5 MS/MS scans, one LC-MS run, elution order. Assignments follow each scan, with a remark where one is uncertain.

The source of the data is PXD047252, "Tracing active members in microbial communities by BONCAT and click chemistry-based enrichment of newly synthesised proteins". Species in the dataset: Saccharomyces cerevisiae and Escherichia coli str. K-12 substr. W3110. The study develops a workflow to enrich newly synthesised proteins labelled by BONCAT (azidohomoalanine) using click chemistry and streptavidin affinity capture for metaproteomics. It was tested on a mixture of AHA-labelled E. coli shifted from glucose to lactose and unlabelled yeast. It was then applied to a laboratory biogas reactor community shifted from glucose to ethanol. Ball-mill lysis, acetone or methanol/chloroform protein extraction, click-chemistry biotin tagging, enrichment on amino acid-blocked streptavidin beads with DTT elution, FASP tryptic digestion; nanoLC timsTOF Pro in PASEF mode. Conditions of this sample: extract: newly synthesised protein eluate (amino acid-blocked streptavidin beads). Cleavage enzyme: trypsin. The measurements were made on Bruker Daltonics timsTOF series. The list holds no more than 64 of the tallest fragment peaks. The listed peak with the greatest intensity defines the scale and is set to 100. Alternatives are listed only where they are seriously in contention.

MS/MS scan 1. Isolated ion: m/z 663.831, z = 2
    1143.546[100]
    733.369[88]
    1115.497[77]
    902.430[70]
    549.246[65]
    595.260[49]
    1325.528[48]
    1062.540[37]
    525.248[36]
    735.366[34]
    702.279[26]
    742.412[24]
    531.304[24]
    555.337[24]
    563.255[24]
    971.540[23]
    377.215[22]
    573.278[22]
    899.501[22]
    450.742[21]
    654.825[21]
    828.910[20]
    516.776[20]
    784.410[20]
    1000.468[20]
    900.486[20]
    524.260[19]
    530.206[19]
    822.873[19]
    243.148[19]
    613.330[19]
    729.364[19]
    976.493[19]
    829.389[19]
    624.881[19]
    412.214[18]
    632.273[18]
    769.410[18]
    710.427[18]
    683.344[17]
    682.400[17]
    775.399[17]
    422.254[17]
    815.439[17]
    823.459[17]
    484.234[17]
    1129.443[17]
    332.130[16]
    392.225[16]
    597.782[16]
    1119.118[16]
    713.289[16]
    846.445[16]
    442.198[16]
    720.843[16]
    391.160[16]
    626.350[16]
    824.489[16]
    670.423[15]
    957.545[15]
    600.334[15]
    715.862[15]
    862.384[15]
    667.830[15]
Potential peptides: unidentified

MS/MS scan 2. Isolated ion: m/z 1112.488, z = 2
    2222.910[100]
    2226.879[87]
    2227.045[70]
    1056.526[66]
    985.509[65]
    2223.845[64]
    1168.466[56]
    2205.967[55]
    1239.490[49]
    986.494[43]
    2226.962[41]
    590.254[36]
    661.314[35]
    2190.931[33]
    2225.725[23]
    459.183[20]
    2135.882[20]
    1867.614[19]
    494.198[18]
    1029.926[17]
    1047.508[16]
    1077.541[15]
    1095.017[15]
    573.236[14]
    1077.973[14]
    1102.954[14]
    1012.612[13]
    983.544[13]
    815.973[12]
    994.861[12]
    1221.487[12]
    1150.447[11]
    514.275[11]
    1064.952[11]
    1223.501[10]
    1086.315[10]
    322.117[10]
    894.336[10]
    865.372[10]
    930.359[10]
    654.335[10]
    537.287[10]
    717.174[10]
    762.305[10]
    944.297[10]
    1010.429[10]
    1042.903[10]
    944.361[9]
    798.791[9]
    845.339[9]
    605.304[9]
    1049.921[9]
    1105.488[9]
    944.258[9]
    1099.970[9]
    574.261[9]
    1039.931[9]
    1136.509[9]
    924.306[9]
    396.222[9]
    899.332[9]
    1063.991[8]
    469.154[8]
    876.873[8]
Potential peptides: no reliable match

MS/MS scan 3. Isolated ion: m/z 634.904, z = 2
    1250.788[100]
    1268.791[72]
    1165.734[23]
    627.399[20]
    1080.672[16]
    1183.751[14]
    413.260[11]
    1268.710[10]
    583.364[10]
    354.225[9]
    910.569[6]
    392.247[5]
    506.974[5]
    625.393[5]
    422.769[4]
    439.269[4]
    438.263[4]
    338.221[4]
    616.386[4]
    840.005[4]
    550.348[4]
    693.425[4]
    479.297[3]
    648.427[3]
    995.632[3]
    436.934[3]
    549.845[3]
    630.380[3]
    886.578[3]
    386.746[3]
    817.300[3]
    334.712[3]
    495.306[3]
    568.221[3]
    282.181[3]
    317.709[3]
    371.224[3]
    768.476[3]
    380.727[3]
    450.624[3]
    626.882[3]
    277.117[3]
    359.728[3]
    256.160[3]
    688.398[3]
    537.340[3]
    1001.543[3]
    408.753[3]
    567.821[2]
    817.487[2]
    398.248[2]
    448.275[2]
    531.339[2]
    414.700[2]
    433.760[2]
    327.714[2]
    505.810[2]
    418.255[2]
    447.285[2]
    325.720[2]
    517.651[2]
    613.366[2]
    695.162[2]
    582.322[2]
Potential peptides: not identified

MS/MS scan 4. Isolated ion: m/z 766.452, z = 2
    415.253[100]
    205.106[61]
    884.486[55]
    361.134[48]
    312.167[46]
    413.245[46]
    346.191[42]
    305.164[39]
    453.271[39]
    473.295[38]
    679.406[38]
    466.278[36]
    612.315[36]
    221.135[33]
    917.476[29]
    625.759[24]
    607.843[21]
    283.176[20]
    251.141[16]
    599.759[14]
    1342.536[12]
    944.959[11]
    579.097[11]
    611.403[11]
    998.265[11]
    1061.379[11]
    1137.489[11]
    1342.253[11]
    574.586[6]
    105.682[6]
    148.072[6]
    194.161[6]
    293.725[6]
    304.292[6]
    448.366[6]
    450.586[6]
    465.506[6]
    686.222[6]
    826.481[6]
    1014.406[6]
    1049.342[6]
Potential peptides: no reliable match

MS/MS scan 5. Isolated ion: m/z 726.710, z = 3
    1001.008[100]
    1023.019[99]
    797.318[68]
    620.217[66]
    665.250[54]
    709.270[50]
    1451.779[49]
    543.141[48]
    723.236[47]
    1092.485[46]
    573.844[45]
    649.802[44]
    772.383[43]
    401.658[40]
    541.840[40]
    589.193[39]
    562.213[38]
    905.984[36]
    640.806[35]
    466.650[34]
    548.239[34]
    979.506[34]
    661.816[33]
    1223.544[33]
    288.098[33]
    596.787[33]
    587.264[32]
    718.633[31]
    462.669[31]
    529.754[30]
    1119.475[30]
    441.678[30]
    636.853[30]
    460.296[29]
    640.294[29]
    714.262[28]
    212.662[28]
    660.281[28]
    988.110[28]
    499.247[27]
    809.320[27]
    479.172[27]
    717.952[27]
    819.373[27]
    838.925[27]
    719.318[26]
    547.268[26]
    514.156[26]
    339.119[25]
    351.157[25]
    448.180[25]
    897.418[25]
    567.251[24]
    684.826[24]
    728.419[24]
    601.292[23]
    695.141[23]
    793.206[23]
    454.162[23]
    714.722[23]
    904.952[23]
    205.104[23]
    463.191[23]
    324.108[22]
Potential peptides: no reliable match